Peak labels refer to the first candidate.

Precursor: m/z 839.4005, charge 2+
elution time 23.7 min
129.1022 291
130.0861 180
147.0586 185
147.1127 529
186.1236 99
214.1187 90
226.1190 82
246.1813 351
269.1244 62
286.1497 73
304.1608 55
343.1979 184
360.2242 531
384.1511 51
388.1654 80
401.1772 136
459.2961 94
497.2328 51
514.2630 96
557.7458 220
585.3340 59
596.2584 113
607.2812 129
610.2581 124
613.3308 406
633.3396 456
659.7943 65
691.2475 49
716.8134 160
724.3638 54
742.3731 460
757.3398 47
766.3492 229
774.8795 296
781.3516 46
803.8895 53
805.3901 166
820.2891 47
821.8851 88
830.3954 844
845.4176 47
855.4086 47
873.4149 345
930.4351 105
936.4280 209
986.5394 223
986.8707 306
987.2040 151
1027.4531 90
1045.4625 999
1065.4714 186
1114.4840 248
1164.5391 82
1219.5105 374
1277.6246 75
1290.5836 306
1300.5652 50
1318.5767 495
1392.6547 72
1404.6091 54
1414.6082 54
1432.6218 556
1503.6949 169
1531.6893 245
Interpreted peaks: y1-H2O (129.1022); y1-NH3 (130.0861); y1 (147.1127); internal-VN-CO (186.1236); internal-VN (214.1187); y2 (246.1813); b2-NH3 (269.1244); b2 (286.1497); y3-NH3 (343.1979); y3 (360.2242); b3-NH3 (384.1511); internal-C(pam)VN (388.1654); b3 (401.1772); y4 (459.2961); b4-NH3 (497.2328); b4 (514.2630); a5 (585.3340); b10 2+ (610.2581); b5 (613.3308); y5 (633.3396); b11 2+ (659.7943); b12 2+ (716.8134); b6-H2O (724.3638); b6 (742.3731); b13-H2O 2+ (757.3398); b13 2+ (766.3492); y13 2+ (774.8795); y7 (805.3901); precursor-H2O 2+ (830.3954); a7 (845.4176); b7-H2O (855.4086); b7 (873.4149); b8 (930.4351); y8 (936.4280); b9-H2O (1027.4531); b9 (1045.4625); y9 (1065.4714); y10 (1164.5391); b10 (1219.5105); y11 (1277.6246); a11 (1290.5836); b11-H2O (1300.5652); b11 (1318.5767); y12 (1392.6547); b12-H2O (1414.6082); b12 (1432.6218); a13 (1503.6949); b13 (1531.6893)
Putative peptide: ERDLVEMGDC(pam)VNVK
Estimated confidence: probable
Mods: propionamide on C10
Chemical formula: C68H116N20O25S2
Calculated mass: 1676.7862 Da
Error: +0.2 ppm
Intensity explained: 84%
Bonds covered: 13 of 13
From protein: Peptidase M42 family protein (Amuc_0867, B2UQG5)
Neutral mass: 1676.786 Da
Order not shown by the fragments: none

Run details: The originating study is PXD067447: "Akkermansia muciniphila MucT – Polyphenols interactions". The sample originates from Akkermansia muciniphila ATCC BAA-835. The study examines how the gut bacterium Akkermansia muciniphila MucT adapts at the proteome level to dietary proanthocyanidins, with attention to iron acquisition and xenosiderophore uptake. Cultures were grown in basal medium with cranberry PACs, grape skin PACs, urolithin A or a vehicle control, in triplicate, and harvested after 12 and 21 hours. Sample conditions: strain: MucT (ATCC BAA-835); material: cells; medium: basal medium; treatment: vehicle control; time: 21 h. Protease: trypsin. Instrument = Orbitrap Exploris 480; fragmentation = HCD.